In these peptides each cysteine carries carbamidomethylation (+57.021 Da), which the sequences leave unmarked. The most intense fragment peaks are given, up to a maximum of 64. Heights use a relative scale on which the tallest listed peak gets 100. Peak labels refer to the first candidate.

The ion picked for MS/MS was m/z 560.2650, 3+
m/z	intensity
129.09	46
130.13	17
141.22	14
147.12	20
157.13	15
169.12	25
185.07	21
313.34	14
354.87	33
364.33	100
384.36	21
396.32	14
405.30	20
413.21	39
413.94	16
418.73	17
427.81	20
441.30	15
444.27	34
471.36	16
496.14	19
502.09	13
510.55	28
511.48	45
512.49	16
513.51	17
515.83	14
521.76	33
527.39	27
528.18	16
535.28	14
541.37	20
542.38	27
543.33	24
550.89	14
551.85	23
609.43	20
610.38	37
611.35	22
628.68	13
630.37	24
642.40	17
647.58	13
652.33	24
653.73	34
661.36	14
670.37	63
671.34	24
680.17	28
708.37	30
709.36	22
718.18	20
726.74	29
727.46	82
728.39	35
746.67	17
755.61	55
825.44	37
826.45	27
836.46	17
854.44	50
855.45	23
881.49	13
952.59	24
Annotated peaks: 147.12 -> y1, 542.38 -> y4, 728.39 -> y6, 825.44 -> y7, 413.21 -> y7++, 129.09 -> b2, 670.37 -> b8, 384.36 -> b9++, 854.44 -> b10, 427.81 -> b10++, 444.27 -> y4-H3PO4, 630.37 -> y6-H3PO4, 727.46 -> y7-H3PO4, 364.33 -> y7-H3PO4++, 755.61 -> y16-H3PO4++, 652.33 -> b8-H2O, 836.46 -> b10-H2O, 418.73 -> b10-H2O++, 671.34 -> b8 M+1, 855.45 -> b10 M+1
Leading candidate: AGGGRPSSPSPSVVS(ph)EK (secure)
Molecular formula: C66H112N21O28P
Precursor error: +0.5 ppm
Explained intensity: 45%
Neutral mass: 1677.773 Da

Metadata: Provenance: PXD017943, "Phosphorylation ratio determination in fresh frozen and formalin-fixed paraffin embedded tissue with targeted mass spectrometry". Taxon: Homo sapiens. The sample: material: fresh frozen brain tissue; clinical group: normal brain. Instrument | Orbitrap Fusion Lumos. The fragment scans are low resolution (about ±0.5 m/z).